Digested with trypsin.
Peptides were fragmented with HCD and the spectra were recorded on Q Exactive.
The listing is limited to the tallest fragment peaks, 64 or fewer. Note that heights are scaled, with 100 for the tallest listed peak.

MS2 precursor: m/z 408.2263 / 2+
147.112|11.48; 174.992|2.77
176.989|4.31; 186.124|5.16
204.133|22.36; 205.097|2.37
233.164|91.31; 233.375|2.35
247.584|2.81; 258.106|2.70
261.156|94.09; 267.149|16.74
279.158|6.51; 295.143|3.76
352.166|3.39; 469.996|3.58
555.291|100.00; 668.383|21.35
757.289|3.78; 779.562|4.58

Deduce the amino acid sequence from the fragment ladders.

The 2+ precursor at m/z 408.2263 corresponds to a neutral mass of 814.438 Da.

The y-ion series, read from the C-terminus, with a start of 19.018 (water plus a proton):
y1 147.112: +128.094 = K
y2 204.133: +57.021 = G
y(n) 668.383: +464.250 = an unresolved gap
How far from the last y ion to MH+? 147.06 = F

b ions: N-terminus first, starting mass one proton (1.007):
b2 261.156: +260.149 = a gap that fits F + L/I (order open)
b4 555.291: +294.135 = perhaps F + F
Last b ion to MH+ minus water: 242.14 = a gap that fits E + L/I, or K + N (order open)

From b 261.156, y 668.383 and the neutral mass: 113.09 = L/I
From b 555.291, y 204.133 and the neutral mass: 57.03 = G

Reading, N- to C-terminus: FL[294.135]GGK (unresolved stretches are given as masses). L stands for leucine or isoleucine, which have the same mass.

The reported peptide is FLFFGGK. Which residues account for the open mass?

FF weighs 294.137, for the gap of 294.135.
The peptide's calculated mass is 814.438 Da.

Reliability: 0.95
Annotation: 147.112 [y1]; 204.133 [y2]; 668.383 [y6]; 261.156 [b2]; 555.291 [b4]; 186.124 [y2-H2O]; 233.164 [a2]; 205.097 [internal FG]; 267.149 [internal FF-CO]; 295.143 [internal FF]; 352.166 [internal FFG]